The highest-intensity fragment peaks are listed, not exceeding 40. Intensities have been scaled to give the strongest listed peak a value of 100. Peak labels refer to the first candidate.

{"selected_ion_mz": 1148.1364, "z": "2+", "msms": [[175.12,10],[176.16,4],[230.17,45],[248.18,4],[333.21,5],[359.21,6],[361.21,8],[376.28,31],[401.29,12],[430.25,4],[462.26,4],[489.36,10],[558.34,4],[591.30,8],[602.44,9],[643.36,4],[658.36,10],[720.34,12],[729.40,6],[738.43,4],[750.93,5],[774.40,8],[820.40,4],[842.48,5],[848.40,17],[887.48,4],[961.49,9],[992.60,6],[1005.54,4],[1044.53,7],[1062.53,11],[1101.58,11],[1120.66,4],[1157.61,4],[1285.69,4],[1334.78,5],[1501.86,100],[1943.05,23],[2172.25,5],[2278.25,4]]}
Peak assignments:
* 230.17 = whole tag
* 333.21 = a1
* 361.21 = b1
* 376.28 = y1
* 462.26 = b2
* 489.36 = y2
* 591.30 = b3
* 602.44 = y3
* 720.34 = b4
* 820.40 = a5
* 848.40 = b5
* 961.49 = b6
* 992.60 = y6
* 1044.53 = b7-H2O
* 1062.53 = b7
* 1120.66 = y7
* 1157.61 = b8-H2O
* 1334.78 = y9
Assignment: (+229.16)-MTEEQITIQNFELLK(+229.16)
Conf.: high, 99%
Modifications: a TMT 6/10/11-plex tag on the N-terminus and a TMT 6/10/11-plex tag on K15; Chemical formula: C97[13C]8H173N21[15N]2O31S; Theoretical neutral mass: 2294.2598 Da; Mass error: -0.7 ppm; Share of listed intensity explained: 45%; Cleavages seen: 12 of 14; Residues whose order the peaks leave open: N10-E12

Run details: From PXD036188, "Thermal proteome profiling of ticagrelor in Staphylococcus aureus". Sampled organism(s): Staphylococcus aureus. Digested with trypsin. The instrument was Q Exactive.